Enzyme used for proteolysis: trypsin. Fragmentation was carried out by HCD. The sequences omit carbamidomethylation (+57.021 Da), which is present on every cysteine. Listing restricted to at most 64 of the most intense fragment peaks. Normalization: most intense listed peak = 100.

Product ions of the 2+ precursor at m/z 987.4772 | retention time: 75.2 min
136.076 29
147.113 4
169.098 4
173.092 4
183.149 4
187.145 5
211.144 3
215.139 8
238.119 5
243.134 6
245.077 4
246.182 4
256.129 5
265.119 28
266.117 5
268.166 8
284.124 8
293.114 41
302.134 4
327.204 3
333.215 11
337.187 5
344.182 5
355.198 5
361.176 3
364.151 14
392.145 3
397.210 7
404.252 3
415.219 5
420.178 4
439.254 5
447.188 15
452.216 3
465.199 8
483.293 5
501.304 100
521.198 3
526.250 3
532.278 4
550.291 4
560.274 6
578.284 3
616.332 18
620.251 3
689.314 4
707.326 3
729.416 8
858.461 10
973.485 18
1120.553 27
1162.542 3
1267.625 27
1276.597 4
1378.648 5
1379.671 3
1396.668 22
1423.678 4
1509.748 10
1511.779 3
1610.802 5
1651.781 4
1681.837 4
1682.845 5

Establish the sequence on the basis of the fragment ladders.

For precursor m/z 987.4772 and charge 2+: neutral mass 1972.940 Da.

y series | from C-terminus | start H2O + H+ (19.018):
y1 147.113: +128.095 = K
y2 246.182: +99.069 = V
y3 333.215: +87.033 = S
y4 404.252: +71.037 = A
y5 501.304: +97.052 = P
y6 616.332: +115.028 = D
y7 729.416: +113.084 = L/I
y8 858.461: +129.045 = E
y9 973.485: +115.024 = D
y10 1120.553: +147.068 = F
y11 1267.625: +147.072 = F
y12 1396.668: +129.043 = E
y13 1509.748: +113.080 = L/I
y14 1610.802: +101.054 = T
y15 1681.837: +71.035 = A
MH+ minus the last y ion: 292.11 = a gap that may be E + Y (this step gives no order)

Take a proton (1.007) as the start and read the b series from the N-terminus:
b2 293.114: +292.107 = a gap that may be E + Y (this step gives no order)
b3 364.151: +71.037 = A
b4 465.199: +101.048 = T
b5 578.284: +113.085 = L/I
b6 707.326: +129.042 = E

Putting the steps together: [gap 292.107]ATLEFFDELDPASVK. This is not a full sequence. Leu and Ile weigh the same, so both are written L.

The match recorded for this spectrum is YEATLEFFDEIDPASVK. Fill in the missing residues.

The gap of 292.107 is YE, calculated 292.106.
Peptide mass: 1972.931 Da (calculated).

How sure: very strong, 99%
Ions assigned: 501.304 [y5]; 293.114 [b2]; 136.076 [imm(Y)]; 265.119 [a2]; 1120.553 [y10]; 1267.625 [y11]; 1396.668 [y12]; 973.485 [y9]; 616.332 [y6]; 447.188 [b4-H2O]; 364.151 [b3]; 333.215 [y3]; 1509.748 [y13]; 858.461 [y8]; 465.199 [b4]; 215.139 [int TL]; 284.124 [int DPA]; 729.416 [y7]; 397.210 [int IDPA]; 243.134 [int LE]; 560.274 [b5-H2O]; 256.129 [int PAS]; 483.293 [y5-H2O]; 344.182 [int TLE]; 187.145 [int TL-CO]; 1610.802 [y14]; 415.219 [int EATL]; 1682.845 [y15 13C]; 238.119 [int PAS-H2O]; 355.198 [int PASV]; 1378.648 [y12-H2O]; 147.113 [y1]; 246.182 [y2]; 245.077 [int DE]; 1681.837 [y15]; 302.134 [int EAT]; 689.314 [b6-H2O]; 173.092 [int AT]; 169.098 [int PA]; 550.291 [a5]; 404.252 [y4]; 392.145 [int FDE]; 707.326 [b6]; 578.284 [b5]